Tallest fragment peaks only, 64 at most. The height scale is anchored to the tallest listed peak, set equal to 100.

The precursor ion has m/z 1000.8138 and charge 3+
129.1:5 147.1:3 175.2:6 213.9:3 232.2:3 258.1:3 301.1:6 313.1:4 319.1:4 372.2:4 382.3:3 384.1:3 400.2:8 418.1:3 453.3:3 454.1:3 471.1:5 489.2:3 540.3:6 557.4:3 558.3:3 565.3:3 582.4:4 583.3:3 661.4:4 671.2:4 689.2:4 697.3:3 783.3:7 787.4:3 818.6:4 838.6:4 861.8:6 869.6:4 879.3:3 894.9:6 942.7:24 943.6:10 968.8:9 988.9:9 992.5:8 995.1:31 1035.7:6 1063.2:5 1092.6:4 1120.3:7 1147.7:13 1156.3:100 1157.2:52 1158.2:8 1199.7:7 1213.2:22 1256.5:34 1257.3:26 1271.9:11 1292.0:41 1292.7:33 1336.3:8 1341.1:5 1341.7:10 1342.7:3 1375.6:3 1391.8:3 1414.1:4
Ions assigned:
y5+	565.3
y9+	1035.7
y17++	942.7
y21++	1156.3
y22++	1213.2
y23++	1256.5
y24++	1292.0
y25++	1341.7
b2+	175.2
b3+	232.2
b4+	319.1
b6+	489.2
b8+	689.2
y1-H2O+	129.1
b4-H2O+	301.1
b5-H2O+	400.2
b6-H2O+	471.1
b7-H2O+	558.3
b8-H2O+	671.2
y10-NH3+ or y21-H2O++	1147.7
precursor-H2O+++	995.1
Interpretation: SSGSVASLPQ(deam)SDRSSSSSQESLNRPFSSK 0.75
Precursor neutral mass: 2999.420 Da

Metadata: The biological material was derived from Mus musculus. Conditions of this sample: strain: TX1072 female embryonic stem cell line or derived clone; material: embryonic stem cell nuclear extract; extract: anti-FLAG immunoprecipitation, on-bead digest. Digestion of the proteins employed trypsin. Mass spectrometer Orbitrap Fusion, fragmentation HCD. The fragment scans are low resolution (about ±0.5 m/z).